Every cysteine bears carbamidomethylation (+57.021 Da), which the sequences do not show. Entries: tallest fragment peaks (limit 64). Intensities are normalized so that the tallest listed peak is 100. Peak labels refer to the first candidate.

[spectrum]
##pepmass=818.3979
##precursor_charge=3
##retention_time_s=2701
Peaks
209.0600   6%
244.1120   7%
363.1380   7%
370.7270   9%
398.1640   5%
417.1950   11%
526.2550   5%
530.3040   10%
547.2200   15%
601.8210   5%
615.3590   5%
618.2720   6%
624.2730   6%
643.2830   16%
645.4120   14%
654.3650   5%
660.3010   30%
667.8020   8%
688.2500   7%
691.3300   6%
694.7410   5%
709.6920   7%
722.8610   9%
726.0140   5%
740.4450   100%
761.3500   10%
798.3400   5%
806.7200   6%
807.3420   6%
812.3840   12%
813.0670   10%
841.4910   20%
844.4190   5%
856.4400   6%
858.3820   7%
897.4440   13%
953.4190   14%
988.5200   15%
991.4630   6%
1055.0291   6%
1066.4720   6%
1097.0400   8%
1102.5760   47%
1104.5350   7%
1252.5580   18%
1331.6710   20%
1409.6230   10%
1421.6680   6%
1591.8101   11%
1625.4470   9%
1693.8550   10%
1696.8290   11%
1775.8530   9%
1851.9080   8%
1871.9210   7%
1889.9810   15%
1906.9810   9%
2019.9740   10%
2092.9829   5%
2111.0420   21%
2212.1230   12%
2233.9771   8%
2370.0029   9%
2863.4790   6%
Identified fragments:
y4: 530.30
y6: 740.45
y6++: 370.73
y7: 841.49
y8: 988.52
y9: 1102.58
y12++: 722.86
y13: 1591.81
y15++: 897.44
y16: 1906.98
y18++: 1055.03
b5: 547.22
b6: 660.30
b7: 761.35
b11: 1252.56
y15-H2O: 1775.85
y17-H2O: 2019.97
y19-NH3++: 1097.04
b4-H2O: 398.16
b6-NH3: 643.28
b9-H2O: 991.46
parent-H2O+++: 812.38
Leading candidate: NETAMLTTFNEVNM[+15.9949]TPINQIR [99%]
Mods: oxidation on M14 | Molecular formula: C103H169N29O36S2 | Calculated mass: 2452.1726 Da | Mass error: -0.3 ppm | Cleavages seen: 12 of 20 | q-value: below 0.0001 | Precursor neutral mass: 2452.172 Da

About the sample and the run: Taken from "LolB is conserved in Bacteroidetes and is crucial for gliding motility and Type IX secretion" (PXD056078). The sample originates from Flavobacterium johnsoniae. Digestion protease: trypsin. Run on timsTOF Pro.